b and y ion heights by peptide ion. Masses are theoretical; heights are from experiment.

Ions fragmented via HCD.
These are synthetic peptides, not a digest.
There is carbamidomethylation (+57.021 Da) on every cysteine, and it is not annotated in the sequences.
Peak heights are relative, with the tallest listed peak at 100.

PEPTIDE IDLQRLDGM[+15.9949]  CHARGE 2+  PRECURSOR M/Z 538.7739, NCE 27
1. [166.053] 39 y1
2. [223.075] 45 y2
3. [229.118] 75 b2
4. [338.102] 15 y3
5. [342.202] 12 b3
6. [368.176] 1 y6²⁺
7. [424.718] 48 y7²⁺
8. [427.740] 2 b7²⁺
9. [451.186] 9 y4
10. [456.251] 1 b8²⁺
11. [470.261] 4 b4
12. [482.232] 5 y8²⁺
13. [607.287] 42 y5
14. [626.362] 26 b5
15. [735.345] 60 y6
16. [739.446] 24 b6
17. [848.429] 99 y7
18. [854.473] 45 b7
19. [911.495] 24 b8
20. [963.456] 100 y8

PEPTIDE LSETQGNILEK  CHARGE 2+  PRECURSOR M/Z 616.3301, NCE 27
1. [147.113] 28 y1
2. [201.123] 63 b2
3. [276.155] 36 y2
4. [330.166] 15 b3
5. [389.239] 40 y3
6. [401.227] 8 y7²⁺
7. [431.214] 20 b4
8. [451.751] 22 y8²⁺
9. [502.324] 13 y4
10. [516.272] 13 y9²⁺
11. [559.272] 10 b5
12. [559.788] 15 y10²⁺
13. [673.388] 100 y6
14. [730.337] 3 b7
15. [801.446] 45 y7
16. [843.421] 5 b8
17. [902.494] 75 y8
18. [956.505] 2 b9
19. [1031.537] 44 y9
20. [1085.547] 2 b10
21. [1118.569] 39 y10

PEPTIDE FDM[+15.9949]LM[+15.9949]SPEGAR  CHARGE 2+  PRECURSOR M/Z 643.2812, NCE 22
1. [175.119] 12 y1
2. [246.156] 3 y2
3. [263.103] 8 b2
4. [303.178] 17 y3
5. [382.174] 1 y7²⁺
6. [410.138] 52 b3
7. [432.220] 3 y4
8. [438.716] 1 y8²⁺
9. [512.234] 64 y9²⁺
10. [523.222] 23 b4
11. [529.273] 52 y5
12. [569.747] 21 y10²⁺
13. [616.305] 100 y6
14. [670.258] 38 b5
15. [757.290] 15 b6
16. [763.340] 65 y7
17. [854.342] 1 b7
18. [876.424] 38 y8
19. [983.385] 5 b8
20. [1023.460] 7 y9
21. [1040.406] 1 b9
22. [1111.443] 5 b10
23. [1138.487] 3 y10

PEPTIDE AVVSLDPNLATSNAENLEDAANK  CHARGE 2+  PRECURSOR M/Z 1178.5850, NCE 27
1. [147.113] 3 y1
2. [171.113] 30 b2
3. [261.156] 19 y2
4. [270.181] 42 b3
5. [332.193] 19 y3
6. [357.213] 29 b4
7. [403.230] 20 y4
8. [470.297] 12 b5
9. [518.257] 22 y5
10. [585.324] 60 b6
11. [647.299] 20 y6
12. [760.384] 13 y7
13. [796.420] 8 b8
14. [874.427] 20 y8
15. [886.427] 100 y17²⁺
16. [909.504] 27 b9
17. [943.940] 15 y18²⁺
18. [980.541] 17 b10
19. [1000.482] 5 y19²⁺
20. [1003.469] 16 y9
21. [1043.998] 15 y20²⁺
22. [1074.506] 18 y10
23. [1081.589] 5 b11
24. [1093.532] 18 y21²⁺
25. [1188.549] 18 y11
26. [1275.581] 35 y12
27. [1282.664] 2 b13
28. [1353.701] 4 b14
29. [1376.629] 63 y13
30. [1447.666] 63 y14
31. [1482.743] 3 b15
32. [1560.750] 15 y15
33. [1674.793] 7 y16
34. [1709.870] 3 b17
35. [1771.846] 100 y17
36. [1886.873] 31 y18
37. [1999.957] 3 y19

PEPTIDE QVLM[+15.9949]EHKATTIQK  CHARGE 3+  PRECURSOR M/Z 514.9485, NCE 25
1. [147.113] 14 y1
2. [228.134] 12 b2
3. [275.171] 5 y2
4. [341.218] 2 b3
5. [395.245] 8 y7²⁺
6. [463.775] 17 y8²⁺
7. [489.303] 4 y4
8. [528.296] 9 y9²⁺
9. [590.351] 7 y5
10. [601.814] 26 y10²⁺
11. [634.837] 5 b11²⁺
12. [658.356] 100 y11²⁺
13. [661.388] 14 y6
14. [698.866] 2 b12²⁺
15. [707.890] 12 y12²⁺
16. [789.483] 5 y7

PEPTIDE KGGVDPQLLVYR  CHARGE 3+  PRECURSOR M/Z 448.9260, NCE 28
1. [175.119] 10 y1
2. [186.124] 1 b2
3. [219.129] 2 y3²⁺
4. [229.124] 1 b5²⁺
5. [243.145] 1 b3
6. [275.671] 6 y4²⁺
7. [277.650] 6 b6²⁺
8. [332.213] 1 y5²⁺
9. [338.182] 28 y2
10. [341.680] 11 b7²⁺
11. [342.214] 5 b4
12. [396.242] 1 y6²⁺
13. [398.222] 4 b8²⁺
14. [437.251] 80 y3
15. [444.769] 9 y7²⁺
16. [454.764] 1 b9²⁺
17. [457.241] 73 b5
18. [550.335] 100 y4
19. [554.293] 4 b6
20. [663.419] 55 y5
21. [682.352] 63 b7
22. [791.477] 3 y6
23. [795.436] 20 b8
24. [888.530] 1 y7
25. [908.520] 2 b9
26. [1007.588] 1 b10